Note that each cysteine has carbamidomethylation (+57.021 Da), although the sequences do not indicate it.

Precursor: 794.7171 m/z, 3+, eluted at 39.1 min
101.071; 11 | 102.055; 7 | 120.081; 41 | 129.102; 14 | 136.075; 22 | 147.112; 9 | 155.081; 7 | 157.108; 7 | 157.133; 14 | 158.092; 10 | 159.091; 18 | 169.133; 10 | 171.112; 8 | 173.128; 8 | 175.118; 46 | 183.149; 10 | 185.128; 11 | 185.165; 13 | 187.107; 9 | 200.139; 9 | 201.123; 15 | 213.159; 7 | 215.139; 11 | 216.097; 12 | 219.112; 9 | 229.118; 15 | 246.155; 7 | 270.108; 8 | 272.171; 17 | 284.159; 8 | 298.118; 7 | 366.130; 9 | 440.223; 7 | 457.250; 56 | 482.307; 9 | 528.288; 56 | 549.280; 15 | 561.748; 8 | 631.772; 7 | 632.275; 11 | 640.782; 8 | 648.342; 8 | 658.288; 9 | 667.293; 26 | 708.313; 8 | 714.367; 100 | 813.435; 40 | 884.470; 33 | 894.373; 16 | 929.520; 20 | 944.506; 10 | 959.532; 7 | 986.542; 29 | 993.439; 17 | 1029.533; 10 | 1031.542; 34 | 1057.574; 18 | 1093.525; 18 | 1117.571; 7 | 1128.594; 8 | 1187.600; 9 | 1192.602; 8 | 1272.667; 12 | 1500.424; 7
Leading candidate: RYSGPM(+15.99)GEVEGTAFAVWAPNAR
Chance of being right: 99%
Modified residues: oxidation on M6
Chemical formula: C105H156N30O32S
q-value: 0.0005
Observed mass: 2381.129 Da
Fragment ions: {"imm(E)": 102.055, "imm(F)": 120.081, "imm(Y)": 136.075, "GP internal": 155.081, "y1-H2O": 157.108, "y1-NH3": 158.092, "imm(W)": 159.091, "AV internal": 171.112, "y1": 175.118, "EV-CO internal": 201.123, "AF internal": 219.112, "EV internal": 229.118, "y2": 246.155, "y4-NH3": 440.223, "y4": 457.250, "y5": 528.288, "b10^2": 561.748, "b12-H2O^2": 631.772, "b12-NH3^2": 632.275, "b12^2": 640.782, "b13-H2O^2": 667.293, "b6": 708.313, "y6": 714.367, "y7": 813.435, "y8": 884.470, "b8": 894.373, "b9": 993.439, "y9": 1031.542}

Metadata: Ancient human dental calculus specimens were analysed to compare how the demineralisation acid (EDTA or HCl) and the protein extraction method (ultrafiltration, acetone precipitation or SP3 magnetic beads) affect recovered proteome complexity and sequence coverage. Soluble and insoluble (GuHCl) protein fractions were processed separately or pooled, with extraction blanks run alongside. Conditions of this sample: organism: Homo sapiens; material: ancient dental calculus; protein fraction: insoluble (GuHCl). The protein sample was treated with trypsin for digestion.